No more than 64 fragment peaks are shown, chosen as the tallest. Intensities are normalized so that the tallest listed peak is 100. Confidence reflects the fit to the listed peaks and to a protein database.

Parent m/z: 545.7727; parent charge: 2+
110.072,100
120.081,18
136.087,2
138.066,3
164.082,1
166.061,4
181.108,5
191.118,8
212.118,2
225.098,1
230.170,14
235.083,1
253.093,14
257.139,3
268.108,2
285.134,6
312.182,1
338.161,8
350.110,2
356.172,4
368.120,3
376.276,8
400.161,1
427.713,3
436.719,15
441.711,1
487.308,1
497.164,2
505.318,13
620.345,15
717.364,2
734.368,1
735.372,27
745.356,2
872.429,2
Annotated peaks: 376.276 [y1 +K[+229.1629]], 505.318 [y2 +E], 620.345 [y3 +D], 735.372 [y4 +D], 872.429 [y5 +H], 436.719 [y5 2+], 356.172 [b3 +AFH], 487.308 [y2-H2O], 717.364 [y4-H2O], 427.713 [y5-H2O 2+], 338.161 [b3-H2O], 191.118 [a2], 225.098 [internal-HD-CO], 253.093 [internal-HD], 257.139 [internal-FH-CO], 285.134 [internal-FH], 368.120 [internal-HDD], 400.161 [internal-FHD], 497.164 [internal-HDDE], 110.072 [H immonium], 120.081 [F immonium], 230.170 [whole tag]
Putative peptide: AFHDDEK[+229.1629]
ID confidence: 99%
Chemical formula: C45[13C]4H72N11[15N]O16
Theoretical neutral mass: 1089.5294 Da
Bond coverage: 5 of 6
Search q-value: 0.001
Protein match: Albumin (ALB, P49065)

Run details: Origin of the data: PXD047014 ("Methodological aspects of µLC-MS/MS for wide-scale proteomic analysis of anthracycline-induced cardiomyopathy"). Taxonomy: Oryctolagus cuniculus. The study tests whether microflow LC-MS/MS can replace nanoflow LC-MS/MS for deep TMT-based proteomics, applied to rabbit left ventricular myocardium from severe daunorubicin-induced cardiomyopathy. Three daunorubicin-treated and three saline control rabbits were TMT-labelled, pooled, and analysed after 1D or 2D (high-pH fractionation) separation. Experimental condition: strain: New Zealand White; material: left ventricular myocardium; tmt channels: daunorubicin-treated and saline control, 3 animals each. The protease here was trypsin. Note that the data were acquired on Q Exactive with HCD fragmentation.